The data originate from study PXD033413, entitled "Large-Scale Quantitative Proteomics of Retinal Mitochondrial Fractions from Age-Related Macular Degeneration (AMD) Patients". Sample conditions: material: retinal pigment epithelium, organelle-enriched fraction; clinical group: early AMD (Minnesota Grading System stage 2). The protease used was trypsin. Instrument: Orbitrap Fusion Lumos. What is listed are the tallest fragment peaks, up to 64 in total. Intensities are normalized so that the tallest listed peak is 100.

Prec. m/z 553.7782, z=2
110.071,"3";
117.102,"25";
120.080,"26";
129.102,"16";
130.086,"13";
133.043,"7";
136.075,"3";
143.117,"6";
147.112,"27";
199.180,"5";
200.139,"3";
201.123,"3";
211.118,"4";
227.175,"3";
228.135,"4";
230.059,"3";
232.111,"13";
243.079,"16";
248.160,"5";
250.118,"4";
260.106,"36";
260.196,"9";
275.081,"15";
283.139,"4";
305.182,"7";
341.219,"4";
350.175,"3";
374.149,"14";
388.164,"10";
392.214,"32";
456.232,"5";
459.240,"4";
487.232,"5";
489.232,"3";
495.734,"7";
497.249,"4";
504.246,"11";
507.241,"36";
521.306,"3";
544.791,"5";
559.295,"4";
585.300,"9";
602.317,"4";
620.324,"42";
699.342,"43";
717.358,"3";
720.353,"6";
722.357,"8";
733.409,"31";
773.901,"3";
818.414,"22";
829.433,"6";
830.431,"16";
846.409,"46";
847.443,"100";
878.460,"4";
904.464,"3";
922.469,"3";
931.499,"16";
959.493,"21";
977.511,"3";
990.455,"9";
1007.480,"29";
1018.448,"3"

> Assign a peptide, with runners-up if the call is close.
VC[+57.0215]NLIDSGTK
Certainty: almost certain

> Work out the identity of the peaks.
129.102 is y1-H2O, 130.086 is y1-NH3, 133.043 is imm C(cam), 147.112 is y1, 199.180 is LI-CO internal, 200.139 is NL-CO internal, 227.175 is LI internal, 228.135 is NL internal, 232.111 is a2, 248.160 is y2, 260.106 is b2, 275.081 is C[+57.0215]N internal, 305.182 is y3, 341.219 is NLI internal, 374.149 is b3, 388.164 is C[+57.0215]NL internal, 392.214 is y4, 459.240 is a4, 487.232 is b4, 489.232 is y5-H2O, 495.734 is y9-NH3++, 504.246 is y9++, 507.241 is y5, 602.317 is y6-H2O, 620.324 is y6, 733.409 is y7, 829.433 is y8-H2O, 830.431 is y8-NH3, 990.455 is y9-NH3, 1007.480 is y9
Probable co-eluting peptide: ARVEENFLK (2+), giving 260.196 is y2, 521.306 is y4, 585.300 is b5, 699.342 is b6, 846.409 is b7, 878.460 is y7, 959.493 is b8